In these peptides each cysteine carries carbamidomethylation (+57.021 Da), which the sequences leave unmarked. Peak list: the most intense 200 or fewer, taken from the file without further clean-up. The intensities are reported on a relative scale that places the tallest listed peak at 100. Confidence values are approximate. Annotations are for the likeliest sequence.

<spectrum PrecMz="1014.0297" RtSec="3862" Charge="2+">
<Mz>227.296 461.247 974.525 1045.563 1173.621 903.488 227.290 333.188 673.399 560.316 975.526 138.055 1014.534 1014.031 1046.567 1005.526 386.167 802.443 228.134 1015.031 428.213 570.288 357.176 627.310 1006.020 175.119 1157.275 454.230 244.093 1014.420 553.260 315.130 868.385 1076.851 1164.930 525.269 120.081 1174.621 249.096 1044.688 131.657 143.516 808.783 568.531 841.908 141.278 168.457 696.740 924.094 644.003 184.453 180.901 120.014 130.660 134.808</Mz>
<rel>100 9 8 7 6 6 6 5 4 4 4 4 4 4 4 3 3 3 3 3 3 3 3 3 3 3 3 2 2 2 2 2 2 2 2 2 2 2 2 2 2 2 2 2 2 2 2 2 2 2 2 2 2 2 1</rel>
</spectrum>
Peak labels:
mz,ion
175.119,y1+
333.188,y3+
461.247,y4+
560.316,y5+
673.399,y6+
802.443,y7+
903.488,y8+
974.525,y9+
1045.563,y10+
1173.621,y11+
228.134,b2+
357.176,b3+
428.213,b4+
570.288,b6+
627.310,b7+
553.260,b6-NH3+
1014.031,parent++
315.130,int. NEA
386.167,int. NEAA
975.526,y9+ isotope
1014.534,parent++ isotope
1015.031,parent++ 2nd isotope
1046.567,y10+ isotope
1174.621,y11+ isotope
Candidate: LNEAAAGLNQAATELVQASR
Reliability: 0.99
Mods: none
Elemental formula: C84H143N27O31
Theoretical neutral mass: 2026.0443 Da
Taxon: Homo sapiens

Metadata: Biological source: Homo sapiens. Carotid endarterectomy specimens from symptomatic and asymptomatic patients were dissected into the maximally diseased plaque zone and adjacent marginal zones. Extracellular vesicles were isolated from each region and profiled by label-free proteomics alongside a subset of intact tissues. The aim is to see how the plaque vesicle proteome differs by symptom status and tissue region. Cleavage enzyme: trypsin. Instrument used: Orbitrap Exploris 480. Fragmentation used: HCD.